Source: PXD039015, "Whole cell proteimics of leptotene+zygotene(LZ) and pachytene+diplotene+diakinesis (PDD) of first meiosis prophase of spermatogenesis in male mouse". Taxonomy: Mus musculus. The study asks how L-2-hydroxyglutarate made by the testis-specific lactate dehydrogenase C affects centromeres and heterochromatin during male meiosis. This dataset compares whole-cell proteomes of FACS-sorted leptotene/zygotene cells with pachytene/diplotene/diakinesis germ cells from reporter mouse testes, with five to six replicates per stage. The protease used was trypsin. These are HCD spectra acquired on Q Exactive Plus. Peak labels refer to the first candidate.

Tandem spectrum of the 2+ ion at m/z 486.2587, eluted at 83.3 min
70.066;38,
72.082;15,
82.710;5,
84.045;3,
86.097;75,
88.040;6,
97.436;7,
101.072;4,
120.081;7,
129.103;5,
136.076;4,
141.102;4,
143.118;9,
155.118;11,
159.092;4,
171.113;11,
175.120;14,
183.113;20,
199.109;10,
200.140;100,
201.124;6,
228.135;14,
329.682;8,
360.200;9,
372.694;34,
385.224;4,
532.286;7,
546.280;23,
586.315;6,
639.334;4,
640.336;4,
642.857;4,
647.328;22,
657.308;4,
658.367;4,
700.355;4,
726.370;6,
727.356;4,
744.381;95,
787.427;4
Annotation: 175.120 y1+, 360.200 y3+, 546.280 y4+, 647.328 y5+, 744.381 y6+, 372.694 y6++, 228.135 b2+, 726.370 y6-H2O+, 727.356 y6-NH3+, 200.140 a2+, 171.113 int. PT-CO, 199.109 int. PT, 70.066 P immonium, 84.045 Q-NH3 immonium, 86.097 L/I immonium, 101.072 Q immonium, 159.092 W immonium
Putative peptide: NLPTWGQR 99%
PTMs: none | Formula: C43H66N14O12 | Calculated mass: 970.4985 Da | Error: +4.5 ppm | Share of listed intensity explained: 75% | Bond coverage: 5 of 7 | Protein: Uncharacterized protein (8030474K03Rik, Q8BZY1) | Position in protein: 400-407 | Measured neutral mass: 970.503 Da | Order not fixed by the main ion series: N1-L2, G6-Q7